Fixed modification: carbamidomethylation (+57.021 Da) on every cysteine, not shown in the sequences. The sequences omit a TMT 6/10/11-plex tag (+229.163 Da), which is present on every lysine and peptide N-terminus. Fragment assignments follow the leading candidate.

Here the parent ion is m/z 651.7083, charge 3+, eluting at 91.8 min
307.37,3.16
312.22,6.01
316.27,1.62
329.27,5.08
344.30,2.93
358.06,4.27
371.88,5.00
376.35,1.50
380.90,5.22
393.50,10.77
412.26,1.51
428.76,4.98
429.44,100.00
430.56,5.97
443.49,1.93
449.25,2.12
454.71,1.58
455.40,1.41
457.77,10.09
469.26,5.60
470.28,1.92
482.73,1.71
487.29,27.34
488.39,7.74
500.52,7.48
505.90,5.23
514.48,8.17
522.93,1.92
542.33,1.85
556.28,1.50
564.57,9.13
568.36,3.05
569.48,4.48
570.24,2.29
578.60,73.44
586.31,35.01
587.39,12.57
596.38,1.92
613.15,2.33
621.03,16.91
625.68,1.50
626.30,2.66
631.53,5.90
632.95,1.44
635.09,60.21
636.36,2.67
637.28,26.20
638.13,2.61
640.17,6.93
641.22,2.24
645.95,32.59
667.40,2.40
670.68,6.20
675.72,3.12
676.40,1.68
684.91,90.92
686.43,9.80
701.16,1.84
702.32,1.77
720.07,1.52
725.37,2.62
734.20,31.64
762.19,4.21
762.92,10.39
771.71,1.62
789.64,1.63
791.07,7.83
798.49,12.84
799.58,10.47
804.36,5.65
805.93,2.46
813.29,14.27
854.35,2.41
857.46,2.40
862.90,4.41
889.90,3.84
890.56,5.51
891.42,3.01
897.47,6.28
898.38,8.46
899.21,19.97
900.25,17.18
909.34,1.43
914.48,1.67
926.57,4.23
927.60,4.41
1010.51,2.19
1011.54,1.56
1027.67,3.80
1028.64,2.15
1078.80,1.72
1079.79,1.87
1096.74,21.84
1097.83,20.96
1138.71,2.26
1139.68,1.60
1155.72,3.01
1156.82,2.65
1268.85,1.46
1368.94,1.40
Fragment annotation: [(429.44, "b5^2+ or a2"), (578.60, "b8^2+"), (635.09, "b9^2+"), (586.31, "y6"), (645.95, "prec-H2O^3+"), (734.20, "b11^2+"), (487.29, "y5"), (1096.74, "y11"), (813.29, "b13^2+"), (798.49, "y8"), (587.39, "y6 isotope"), (762.92, "b12^2+"), (457.77, "b6^2+"), (514.48, "b7^2+"), (488.39, "y5 isotope"), (897.47, "b6-NH3"), (312.22, "y3-NH3"), (469.26, "y5-H2O"), (329.27, "y3"), (371.88, "b4^2+"), (926.57, "y9"), (1027.67, "b7"), (307.37, "b3^2+"), (568.36, "y6-H2O"), (1155.72, "b8"), (344.30, "b1"), (1156.82, "b8 isotope"), (857.46, "b5"), (667.40, "y7-H2O"), (1028.64, "b7 isotope"), (470.28, "y5-H2O isotope")]
Ranking:
  NLREDGIQIVVGTPGR (confidence 99%)
PTMs: only the fixed ones
Monoisotopic mass: 1952.1006 Da
Mass error: +1.3 ppm
Source protein: RNA helicase (PAPYR_2619, A0ABQ8UPS0)
Location: 148-163

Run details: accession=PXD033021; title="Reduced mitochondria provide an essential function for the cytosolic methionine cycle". Sample source (organism): Paratrimastix pyriformis. Experimental condition: material: cells; tmt channels: differential centrifugation subcellular fractions (LOPIT). The sample was digested using trypsin. Which instrument and fragmentation? Orbitrap Fusion and CID. Expect fragment mass errors of up to 0.5 m/z.